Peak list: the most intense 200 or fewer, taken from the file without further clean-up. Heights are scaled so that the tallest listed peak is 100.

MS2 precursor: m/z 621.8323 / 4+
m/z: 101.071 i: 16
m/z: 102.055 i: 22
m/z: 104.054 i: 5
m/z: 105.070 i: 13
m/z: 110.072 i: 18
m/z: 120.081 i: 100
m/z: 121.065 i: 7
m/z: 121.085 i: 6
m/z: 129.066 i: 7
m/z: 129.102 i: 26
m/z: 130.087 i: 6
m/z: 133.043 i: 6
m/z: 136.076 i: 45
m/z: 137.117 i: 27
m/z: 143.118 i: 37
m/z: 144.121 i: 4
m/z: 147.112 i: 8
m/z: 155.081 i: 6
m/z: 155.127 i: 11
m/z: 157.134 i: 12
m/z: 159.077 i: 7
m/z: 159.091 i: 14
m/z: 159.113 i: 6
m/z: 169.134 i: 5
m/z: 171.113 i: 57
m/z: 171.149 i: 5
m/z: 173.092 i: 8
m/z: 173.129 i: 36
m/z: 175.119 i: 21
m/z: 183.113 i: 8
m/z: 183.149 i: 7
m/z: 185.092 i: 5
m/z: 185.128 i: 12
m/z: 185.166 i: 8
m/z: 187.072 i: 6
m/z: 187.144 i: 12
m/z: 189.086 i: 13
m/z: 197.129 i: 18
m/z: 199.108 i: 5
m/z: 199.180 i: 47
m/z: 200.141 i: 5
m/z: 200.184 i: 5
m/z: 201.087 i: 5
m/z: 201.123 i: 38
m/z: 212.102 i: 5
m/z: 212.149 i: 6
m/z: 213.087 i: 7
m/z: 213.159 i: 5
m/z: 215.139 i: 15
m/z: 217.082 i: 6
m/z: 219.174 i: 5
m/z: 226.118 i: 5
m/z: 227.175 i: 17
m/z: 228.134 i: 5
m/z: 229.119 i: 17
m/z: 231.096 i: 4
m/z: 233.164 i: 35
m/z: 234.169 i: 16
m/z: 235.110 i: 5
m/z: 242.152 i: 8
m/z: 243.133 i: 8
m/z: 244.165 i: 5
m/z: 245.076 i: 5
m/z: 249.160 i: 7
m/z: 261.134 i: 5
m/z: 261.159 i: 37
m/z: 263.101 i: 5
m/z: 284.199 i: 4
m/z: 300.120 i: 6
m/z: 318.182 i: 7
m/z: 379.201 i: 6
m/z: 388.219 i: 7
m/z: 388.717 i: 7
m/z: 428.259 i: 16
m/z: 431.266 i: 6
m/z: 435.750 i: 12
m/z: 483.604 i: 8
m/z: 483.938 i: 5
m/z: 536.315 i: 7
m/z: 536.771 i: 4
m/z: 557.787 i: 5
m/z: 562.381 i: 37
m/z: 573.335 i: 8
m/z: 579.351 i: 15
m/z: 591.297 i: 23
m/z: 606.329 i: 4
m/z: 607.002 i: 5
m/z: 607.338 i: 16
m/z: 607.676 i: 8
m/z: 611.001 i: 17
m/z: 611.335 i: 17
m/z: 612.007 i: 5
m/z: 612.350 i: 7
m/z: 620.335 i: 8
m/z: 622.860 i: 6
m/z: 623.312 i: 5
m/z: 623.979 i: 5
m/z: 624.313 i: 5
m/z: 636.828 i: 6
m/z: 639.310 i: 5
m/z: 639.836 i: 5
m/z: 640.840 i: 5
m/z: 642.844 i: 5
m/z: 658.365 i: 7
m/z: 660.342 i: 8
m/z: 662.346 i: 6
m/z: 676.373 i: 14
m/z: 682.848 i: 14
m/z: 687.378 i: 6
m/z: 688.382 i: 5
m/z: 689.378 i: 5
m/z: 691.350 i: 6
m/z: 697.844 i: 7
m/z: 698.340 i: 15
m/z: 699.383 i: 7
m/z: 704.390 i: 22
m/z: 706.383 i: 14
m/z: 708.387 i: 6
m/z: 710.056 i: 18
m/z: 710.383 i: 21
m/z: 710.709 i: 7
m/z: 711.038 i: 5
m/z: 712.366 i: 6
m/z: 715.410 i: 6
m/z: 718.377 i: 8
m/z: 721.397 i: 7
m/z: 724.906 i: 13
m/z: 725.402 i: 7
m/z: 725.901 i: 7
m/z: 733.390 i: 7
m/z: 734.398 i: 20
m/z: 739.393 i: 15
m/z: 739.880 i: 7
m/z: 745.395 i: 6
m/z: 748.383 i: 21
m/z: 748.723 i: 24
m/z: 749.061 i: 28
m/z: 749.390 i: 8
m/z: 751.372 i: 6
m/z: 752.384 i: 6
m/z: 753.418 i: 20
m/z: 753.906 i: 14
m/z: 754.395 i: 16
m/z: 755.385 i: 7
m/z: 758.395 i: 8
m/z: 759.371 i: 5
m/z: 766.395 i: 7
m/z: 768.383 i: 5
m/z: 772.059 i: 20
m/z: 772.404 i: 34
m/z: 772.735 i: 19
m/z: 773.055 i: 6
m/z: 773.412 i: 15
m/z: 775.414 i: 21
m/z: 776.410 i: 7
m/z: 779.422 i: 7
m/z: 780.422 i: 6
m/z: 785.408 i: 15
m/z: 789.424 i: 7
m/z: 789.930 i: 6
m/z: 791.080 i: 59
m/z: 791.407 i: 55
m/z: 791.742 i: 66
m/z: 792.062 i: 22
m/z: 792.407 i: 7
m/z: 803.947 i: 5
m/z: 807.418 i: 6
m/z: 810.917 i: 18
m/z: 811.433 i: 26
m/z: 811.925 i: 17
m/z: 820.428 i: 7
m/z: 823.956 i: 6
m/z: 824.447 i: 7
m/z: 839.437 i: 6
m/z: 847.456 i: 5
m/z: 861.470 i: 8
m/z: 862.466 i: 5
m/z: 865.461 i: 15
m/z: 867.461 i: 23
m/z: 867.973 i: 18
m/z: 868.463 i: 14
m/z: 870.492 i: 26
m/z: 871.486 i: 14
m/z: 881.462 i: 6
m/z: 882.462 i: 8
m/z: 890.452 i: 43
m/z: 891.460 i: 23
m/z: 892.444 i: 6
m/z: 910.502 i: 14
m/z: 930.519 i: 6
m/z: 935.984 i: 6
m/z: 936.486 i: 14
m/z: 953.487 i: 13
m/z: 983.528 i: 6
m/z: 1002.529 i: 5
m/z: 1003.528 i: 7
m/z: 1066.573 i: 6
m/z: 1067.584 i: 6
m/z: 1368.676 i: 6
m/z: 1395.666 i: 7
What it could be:
1) LGANSGLHIIIFDEIDAIC[Carbamidomethyl]KQR with an M+1 precursor (confidence 50%)
2) LGAN[Deamidated]SGLHIIIFDEIDAIC[Carbamidomethyl]KQR (confidence 40%)
Either deamidation, or the instrument picked a heavier isotope.
From protein: Vesicle-fusing ATPase (NSF, P46459); Position in protein: 316-337; Taxon: Homo sapiens
Fragment annotation (first sequence): [(101.071, "imm. Q"), (102.055, "imm. E"), (110.072, "imm. H"), (120.081, "imm. F"), (121.085, "imm. F iso1"), (133.043, "imm. C(cam)"), (143.118, "a2+"), (144.121, "a2+ iso1"), (171.113, "b2+"), (175.119, "y1+"), (242.152, "b3+"), (388.219, "y6++"), (388.717, "y6++ iso1"), (431.266, "y3+"), (536.315, "b11-H2O++"), (557.787, "y9-H2O++"), (591.297, "y4+"), (676.373, "b13++"), (697.844, "y11++"), (698.340, "y11++ iso1"), (704.390, "y5+"), (710.056, "y18+++"), (754.395, "y12++"), (758.395, "y6-NH3+"), (775.414, "y6+"), (776.410, "y6+ iso1"), (810.917, "y13++"), (867.461, "y14++"), (881.462, "b17-H2O++"), (890.452, "y7+"), (891.460, "y7+ iso1"), (935.984, "y15++"), (936.486, "y15++ iso1"), (983.528, "y16-H2O++"), (1003.528, "y8+")]

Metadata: The sample was sourced from Homo sapiens. Experimental condition: material: prostate tissue, FFPE radical prostatectomy; extract: whole cell protein extract, FASP digest; method: super-SILAC spike-in, SAX fractionation, Q Exactive. The protease used was trypsin. Precursor fragmentation: HCD.